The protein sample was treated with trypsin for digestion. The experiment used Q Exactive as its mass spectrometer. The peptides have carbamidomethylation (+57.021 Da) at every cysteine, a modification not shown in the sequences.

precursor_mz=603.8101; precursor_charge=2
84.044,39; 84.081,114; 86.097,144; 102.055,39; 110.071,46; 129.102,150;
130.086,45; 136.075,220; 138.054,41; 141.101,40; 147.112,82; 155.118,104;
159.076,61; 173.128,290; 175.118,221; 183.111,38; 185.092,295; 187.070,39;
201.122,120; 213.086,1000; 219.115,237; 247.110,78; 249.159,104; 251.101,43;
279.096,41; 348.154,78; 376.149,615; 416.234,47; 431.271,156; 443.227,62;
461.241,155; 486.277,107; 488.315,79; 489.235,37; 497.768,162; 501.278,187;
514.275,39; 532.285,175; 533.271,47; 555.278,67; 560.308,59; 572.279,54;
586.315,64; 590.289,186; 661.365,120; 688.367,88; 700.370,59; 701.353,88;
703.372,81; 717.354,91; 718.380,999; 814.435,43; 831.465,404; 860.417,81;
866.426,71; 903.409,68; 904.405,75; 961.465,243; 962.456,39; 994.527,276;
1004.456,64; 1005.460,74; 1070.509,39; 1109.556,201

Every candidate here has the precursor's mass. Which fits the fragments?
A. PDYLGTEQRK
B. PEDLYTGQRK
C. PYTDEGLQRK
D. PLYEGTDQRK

PDYLGTEQRK, candidate A. Tally of matched b and y ions: 15 for A, 5 for B, 5 for C and 5 for D.

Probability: 0.99
Peak assignments:
84.044 → immonium E-H2O
84.081 → immonium K-NH3
86.097 → immonium L/I
102.055 → immonium E
129.102 → y1-H2O
130.086 → y1-NH3
136.075 → immonium Y
147.112 → y1
159.076 → internal GT
185.092 → a2
213.086 → b2
251.101 → internal DY-CO
279.096 → internal DY
348.154 → a3
376.149 → b3
416.234 → y7 2+
431.271 → y3
461.241 → a4
489.235 → b4
497.768 → y8 2+
555.278 → y9 2+
560.308 → y4
661.365 → y5
700.370 → y6-H2O
701.353 → y6-NH3
718.380 → y6
814.435 → y7-NH3
831.465 → y7
904.405 → b8
994.527 → y8
1109.556 → y9